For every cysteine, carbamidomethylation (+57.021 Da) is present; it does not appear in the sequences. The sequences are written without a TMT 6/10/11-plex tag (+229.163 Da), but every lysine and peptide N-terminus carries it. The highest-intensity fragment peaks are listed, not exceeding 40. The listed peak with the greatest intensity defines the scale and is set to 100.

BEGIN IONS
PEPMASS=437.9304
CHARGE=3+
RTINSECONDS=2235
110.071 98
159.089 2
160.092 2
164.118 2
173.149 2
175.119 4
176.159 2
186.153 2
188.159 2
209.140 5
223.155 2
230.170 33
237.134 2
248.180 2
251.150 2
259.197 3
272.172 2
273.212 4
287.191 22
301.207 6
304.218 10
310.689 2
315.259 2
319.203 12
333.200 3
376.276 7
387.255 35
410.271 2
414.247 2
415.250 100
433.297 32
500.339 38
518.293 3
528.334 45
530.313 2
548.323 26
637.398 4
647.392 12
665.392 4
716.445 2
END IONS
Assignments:
mz,ion
376.276,y1+
433.297,y2+
548.323,y3+
647.392,y4+
287.191,b1+
415.250,b2+
528.334,b3+
665.392,b4+
333.200,b4++
530.313,y3-H2O+
259.197,a1+
387.255,a2+
500.339,a3+
637.398,a4+
209.140,HV-CO internal
223.155,LH-CO internal
237.134,HV internal
251.150,LH internal
110.071,immonium H
230.170,tag ion
Matches: {"GQLHVDGK": "confident"}
Formula: C52[13C]8H100N14[15N]2O16; Calculated mass: 1310.7712 Da; Precursor mass error: -1.4 ppm; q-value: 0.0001; Protein match: Phosphoribosylformylglycinamidine synthase (Pfas, Q5SUR0); Residues: 237-244; Organism: Mus musculus; Measured neutral mass: 1310.769 Da; Residues whose order the peaks leave open: none

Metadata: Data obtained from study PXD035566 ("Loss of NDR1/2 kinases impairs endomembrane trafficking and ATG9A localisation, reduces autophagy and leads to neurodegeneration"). Species of origin: Mus musculus. The sample: strain: C57BL/6J background; material: hippocampus; time: postnatal day 20; extract: total proteome (phospho-enrichment flow-through), high-pH reversed-phase fraction; tmt mix: 5 control and 5 Ndr1/2 double knockout hippocampi; fraction: high-pH fraction 4. Protease: trypsin. The mass spectrometer used was Orbitrap Eclipse, with HCD as the fragmentation method.